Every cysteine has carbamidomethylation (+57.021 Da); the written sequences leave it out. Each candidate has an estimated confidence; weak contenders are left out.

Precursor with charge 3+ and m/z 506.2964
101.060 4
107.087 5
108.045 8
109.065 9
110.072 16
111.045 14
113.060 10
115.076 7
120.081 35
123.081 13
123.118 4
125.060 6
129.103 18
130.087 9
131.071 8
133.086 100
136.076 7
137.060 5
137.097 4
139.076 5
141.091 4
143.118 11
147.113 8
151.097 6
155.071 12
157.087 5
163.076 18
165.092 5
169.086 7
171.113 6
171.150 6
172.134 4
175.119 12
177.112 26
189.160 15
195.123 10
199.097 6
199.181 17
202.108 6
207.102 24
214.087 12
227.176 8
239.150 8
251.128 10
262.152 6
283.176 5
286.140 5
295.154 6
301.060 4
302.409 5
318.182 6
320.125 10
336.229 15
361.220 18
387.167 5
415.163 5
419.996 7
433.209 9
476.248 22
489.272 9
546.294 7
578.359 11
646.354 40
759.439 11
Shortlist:
1. LLVDGFLLGIDVSR (99%)
Molecular formula: C70H117N17O20
Monoisotopic mass: 1515.8661 Da
Explained intensity: 27%
Source protein: Rho GTPase-activating protein 35 (ARHGAP35, Q9NRY4)
Protein positions: 155-168
Measured neutral mass: 1515.867 Da
Residues whose order the peaks leave open: V3-L7, G9-I10
Ions assigned:
120.081: imm. F
175.119: y1
199.181: a2
227.176: b2
262.152: y2
286.140: GID internal
318.182: GFL internal
320.125: DGF internal
361.220: y3
433.209: DGFL internal
476.248: y4
646.354: y6
759.439: y7

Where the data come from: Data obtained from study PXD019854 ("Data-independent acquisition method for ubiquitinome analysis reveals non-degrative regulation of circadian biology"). Derived from Homo sapiens. The sample: strain: U2OS; material: cells; treatment: MG132 (proteasome inhibitor); dose: 10 µM; time: 4 h; medium: DMEM with 10% fetal bovine serum; extract: diGly (K-ε-GG) antibody enrichment; fraction: pool P2. The sample was digested using trypsin. Mass spectrometer Q Exactive, fragmentation HCD.